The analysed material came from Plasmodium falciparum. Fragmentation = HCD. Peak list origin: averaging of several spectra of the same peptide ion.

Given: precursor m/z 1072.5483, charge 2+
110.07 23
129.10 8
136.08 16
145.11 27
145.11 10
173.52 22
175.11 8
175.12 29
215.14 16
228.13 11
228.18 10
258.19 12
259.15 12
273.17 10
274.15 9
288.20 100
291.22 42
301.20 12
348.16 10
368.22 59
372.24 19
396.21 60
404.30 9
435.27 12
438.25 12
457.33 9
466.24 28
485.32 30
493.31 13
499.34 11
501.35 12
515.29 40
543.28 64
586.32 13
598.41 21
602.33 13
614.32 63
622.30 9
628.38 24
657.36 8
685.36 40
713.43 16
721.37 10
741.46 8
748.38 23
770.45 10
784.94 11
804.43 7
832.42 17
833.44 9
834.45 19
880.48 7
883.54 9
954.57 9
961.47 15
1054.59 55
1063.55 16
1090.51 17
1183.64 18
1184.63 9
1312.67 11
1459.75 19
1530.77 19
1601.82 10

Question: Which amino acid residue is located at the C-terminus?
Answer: Residue: arginine (R).

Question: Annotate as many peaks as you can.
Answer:
y(1) +R	175.12
y(2) +I	288.20
y(5) +AQD	602.33
y(9)	1054.59
y(10) +E	1183.64
y(11) +E	1312.67
y(12) +F	1459.75
y(13) +A	1530.77
y(14) +A	1601.82
b(2) +(itraq4)-GG	259.15
b(3) +H	396.21
b(4) +F	543.28
b(5) +A	614.32
b(6) +A	685.36
b(7) +F	832.42
b(8) +E	961.47
b(9) +E	1090.51
y(12)-H2O++	721.37
a(3)	368.22
a(4)	515.29
a(5)	586.32
a(6)	657.36
a(7)	804.43
p-H2O++	1063.55
AFE internal	348.16
imm(H)	110.07
whole tag	145.11
b(7) iso1	833.44

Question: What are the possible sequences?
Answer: (itraq4)-GGHFAAFEEPELLAQDIR
ID confidence: near certain, 99%
Alternative assignments: none in contention

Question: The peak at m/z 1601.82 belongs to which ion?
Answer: The ion at m/z 1601.82 is y(14), corresponding to the last 14 residues (AAFEEPELLAQDIR), charge 1+.